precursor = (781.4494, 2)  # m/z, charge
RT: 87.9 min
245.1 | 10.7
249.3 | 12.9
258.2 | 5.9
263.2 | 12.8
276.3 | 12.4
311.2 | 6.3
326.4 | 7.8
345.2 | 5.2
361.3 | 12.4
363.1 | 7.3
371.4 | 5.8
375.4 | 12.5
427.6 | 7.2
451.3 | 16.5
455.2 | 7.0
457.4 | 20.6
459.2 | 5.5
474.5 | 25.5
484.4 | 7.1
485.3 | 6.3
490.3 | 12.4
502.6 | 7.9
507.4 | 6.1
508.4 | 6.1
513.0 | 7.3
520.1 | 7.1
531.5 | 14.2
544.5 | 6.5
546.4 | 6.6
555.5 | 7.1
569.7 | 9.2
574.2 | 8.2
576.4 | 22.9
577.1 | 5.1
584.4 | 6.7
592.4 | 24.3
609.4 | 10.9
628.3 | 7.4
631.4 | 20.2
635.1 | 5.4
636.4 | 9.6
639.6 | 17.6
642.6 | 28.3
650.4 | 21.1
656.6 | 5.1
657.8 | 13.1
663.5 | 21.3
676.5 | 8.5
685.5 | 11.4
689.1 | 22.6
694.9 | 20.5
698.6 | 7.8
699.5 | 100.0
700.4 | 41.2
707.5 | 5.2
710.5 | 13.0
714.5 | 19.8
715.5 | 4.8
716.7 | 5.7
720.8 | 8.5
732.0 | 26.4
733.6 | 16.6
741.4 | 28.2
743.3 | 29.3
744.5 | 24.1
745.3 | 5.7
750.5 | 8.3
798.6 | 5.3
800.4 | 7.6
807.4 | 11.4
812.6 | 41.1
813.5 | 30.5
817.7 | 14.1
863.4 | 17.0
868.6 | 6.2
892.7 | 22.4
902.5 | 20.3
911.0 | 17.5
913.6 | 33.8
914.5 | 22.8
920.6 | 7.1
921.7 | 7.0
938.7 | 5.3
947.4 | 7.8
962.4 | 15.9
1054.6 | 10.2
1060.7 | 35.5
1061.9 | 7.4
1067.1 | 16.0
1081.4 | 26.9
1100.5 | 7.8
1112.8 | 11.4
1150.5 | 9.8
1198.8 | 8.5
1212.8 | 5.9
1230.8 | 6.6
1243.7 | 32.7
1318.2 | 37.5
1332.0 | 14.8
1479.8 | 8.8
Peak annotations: y5 (642.6) | y6 (699.5) | y7 (812.6) | y8 (913.6) | y8^2+ (457.4) | y9 (1060.7) | y11 (1230.8) | y12 (1318.2) | b2 (245.1) | b5 (502.6) | b7 (750.5) | b9 (920.6) | y11-18 (1212.8) | b4-18 (371.4) | b5-18 (484.4) | b6-18 (631.4) | b9-18 (902.5) | b11-18 (1112.8) | a4 (361.3) | a5 (474.5) | y6 iso1 (700.4) | y8 iso1 (914.5)
ID: IMSGIFTIGPLWVK, 90%
PTMs: none; Molecular formula: C76H120N16O17S; Explained intensity: 35%; Cleavages seen: 7 of 13

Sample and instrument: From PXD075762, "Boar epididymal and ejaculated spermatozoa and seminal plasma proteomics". organism=Sus scrofa domesticus. Conditions of this sample: strain: Pietrain; material: epididymal spermatozoa; health: mature fertile; fraction: gel band 14; extract: SDS extraction, SDS-PAGE in-gel tryptic digest. Cleaved with trypsin. Spectra were acquired by CID fragmentation; the instrument was LTQ Orbitrap Velos. Fragments were measured at unit resolution, so match them within 0.5 m/z.